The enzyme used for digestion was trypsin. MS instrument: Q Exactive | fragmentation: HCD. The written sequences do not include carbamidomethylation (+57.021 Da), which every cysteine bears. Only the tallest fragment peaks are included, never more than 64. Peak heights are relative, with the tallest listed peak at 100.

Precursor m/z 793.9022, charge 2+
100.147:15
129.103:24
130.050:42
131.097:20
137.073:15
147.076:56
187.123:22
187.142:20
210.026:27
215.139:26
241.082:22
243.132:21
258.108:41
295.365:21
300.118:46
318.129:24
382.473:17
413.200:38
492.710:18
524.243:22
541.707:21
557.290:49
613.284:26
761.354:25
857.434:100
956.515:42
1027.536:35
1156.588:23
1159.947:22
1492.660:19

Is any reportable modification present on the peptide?
None.

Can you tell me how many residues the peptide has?
Number of residues: 15.

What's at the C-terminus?
Glutamine [Q].

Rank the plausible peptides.
* ESTLEAVGDKPLAEQ	high, 99%

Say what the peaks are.
y1-NH3 (130.050), y1 (147.076), internal TL-CO (187.142), internal TL (215.139), internal LE (243.132), y2-H2O (258.108), b3-H2O (300.118), b3 (318.129), b4-H2O (413.200), y5 (557.290), b6-H2O (613.284), y8 (857.434), y9 (956.515), y10 (1027.536), y11 (1156.588)

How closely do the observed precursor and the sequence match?
Computed m/z 793.8990, giving +4.0 ppm error.

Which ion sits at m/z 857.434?
m/z 857.434 is y8: the last 8 residues (GDKPLAEQ), charge 1+.

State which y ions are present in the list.
y1, y5, y8, y9, y10 and y11.

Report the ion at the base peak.
At m/z 857.434: y8, corresponding to the last 8 residues (GDKPLAEQ), charge 1+.